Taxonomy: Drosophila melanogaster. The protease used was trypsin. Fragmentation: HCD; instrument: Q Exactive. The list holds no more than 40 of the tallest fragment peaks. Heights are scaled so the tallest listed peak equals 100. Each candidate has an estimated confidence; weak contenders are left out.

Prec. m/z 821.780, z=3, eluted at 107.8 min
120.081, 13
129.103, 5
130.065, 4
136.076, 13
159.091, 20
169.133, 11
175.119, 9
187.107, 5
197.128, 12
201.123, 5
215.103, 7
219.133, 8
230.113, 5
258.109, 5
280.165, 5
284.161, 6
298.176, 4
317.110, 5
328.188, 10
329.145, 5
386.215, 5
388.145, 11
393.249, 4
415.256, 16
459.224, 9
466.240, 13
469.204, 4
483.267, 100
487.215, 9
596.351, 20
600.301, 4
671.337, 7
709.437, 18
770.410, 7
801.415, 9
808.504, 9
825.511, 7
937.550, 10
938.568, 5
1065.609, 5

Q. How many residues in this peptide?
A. The peptide has 22 residues.

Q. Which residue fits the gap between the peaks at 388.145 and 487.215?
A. Observed 99.070, residue mass 99.068, matched to valine (V).

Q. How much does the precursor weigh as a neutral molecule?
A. The expression (m/z − 1.00728) × 3 evaluates to 2462.318 Da.

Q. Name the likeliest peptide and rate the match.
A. ASNDVIAVLTDLWQEVLLPPNR
How sure: 99%

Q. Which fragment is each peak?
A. 483.267 is y4, 596.351 is y5, 159.091 is imm W, 709.437 is y6, 466.240 is y4-17, 388.145 is b4, 937.550 is y8, 328.188 is internal-DVI, 175.119 is y1, 808.504 is y7, 487.215 is b5, 459.224 is a5, 671.337 is b7, 215.103 is internal-DV, 770.410 is b8, 386.215 is y3, 1065.609 is y9, 258.109 is internal-QE, 187.107 is internal-DV-28, 230.113 is internal-QE-28, 317.110 is internal-SND, 329.145 is internal-NDV, 469.204 is b5-18, 600.301 is b6